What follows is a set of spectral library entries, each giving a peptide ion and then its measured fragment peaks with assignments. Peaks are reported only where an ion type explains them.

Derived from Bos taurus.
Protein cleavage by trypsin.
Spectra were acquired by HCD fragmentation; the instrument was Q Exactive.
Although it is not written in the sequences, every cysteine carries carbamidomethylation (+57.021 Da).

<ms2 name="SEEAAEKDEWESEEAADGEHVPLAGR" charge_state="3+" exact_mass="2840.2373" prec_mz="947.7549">
<mz>513.3145 1165.4723 468.2547 941.7481 935.5045 1115.4399 1164.9760 749.4410 1050.5146 217.0822 1049.4634 612.3859 1122.5688 346.1254 875.7335 989.4048 1177.5234 375.2245 1192.6121 1121.5610 1048.9557 189.0867 1907.7360 237.1344 1112.9980 417.1613 232.1397 769.3711 488.1993 561.2946 1906.7188 596.8140 617.2376 661.3220 470.1882 303.1780</mz>
<intensity>1000 275 240 219 186 170 155 145 139 138 135 135 125 122 118 117 111 109 104 101 92 92 90 87 83 79 75 73 71 65 62 59 59 52 52 47</intensity>
<ann>"y5" "b21^2+ 13C" "y9^2+" "parent-H2O^3+" "y9" "b20^2+" "b21^2+" "y7" "y10" "b2" "y19^2+ 13C" "y6" "y11 13C" "b3" "y24^3+" "b9" "y21^2+" "y7^2+" "y12" "y11" "y19^2+" "a2" "b17 13C" "internal HV" "y20^2+" "b4" "y2" "y15^2+" "b5" "y11^2+" "b17" "y12^2+" "b6" "y13^2+" "b5-H2O" "y3"</ann>
</ms2>
Match probability: 99%

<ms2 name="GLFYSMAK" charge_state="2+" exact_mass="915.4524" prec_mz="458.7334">
<mz>143.1179 746.3537 599.2844 436.2222 147.1131 171.1129 349.1889 398.1724 200.1391 218.1494 380.1588 201.1241 373.6805 581.2724 290.1155</mz>
<intensity>1000 708 557 440 198 194 162 154 142 131 130 78 68 65 60</intensity>
<ann>"a2" "y6" "y5" "y4" "y1" "b2" "y3" "internal FYS" "y2-H2O" "y2" "internal FYS-H2O" "y2-NH3" "y6^2+" "y5-H2O" "internal SMA"</ann>
</ms2>
Match probability: 99%

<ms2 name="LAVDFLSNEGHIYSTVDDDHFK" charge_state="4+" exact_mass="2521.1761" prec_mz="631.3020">
<mz>185.1289 932.4141 157.1337 776.3163 1226.5443 989.4576 1063.4744 362.1708 147.1129 1120.5045 431.2390 988.9481 889.3940 923.4053 1062.5016 888.8967 1120.0016 767.3596 286.1407 294.1822 546.2776 661.3040</mz>
<intensity>1000 858 798 581 412 381 333 291 284 282 277 259 257 243 212 211 183 174 165 159 149 143</intensity>
<ann>"b2" "y16^2+" "a2" "y6" "y10" "b18^2+ 13C" "y9" "internal VDF" "y1" "y19^2+ 13C" "y3" "b18^2+" "y15^2+ 13C" "y16-H2O^2+" "y18^2+" "y15^2+" "y19^2+" "y13^2+" "internal AVD" "y2" "y4" "y5"</ann>
</ms2>
Match probability: 99%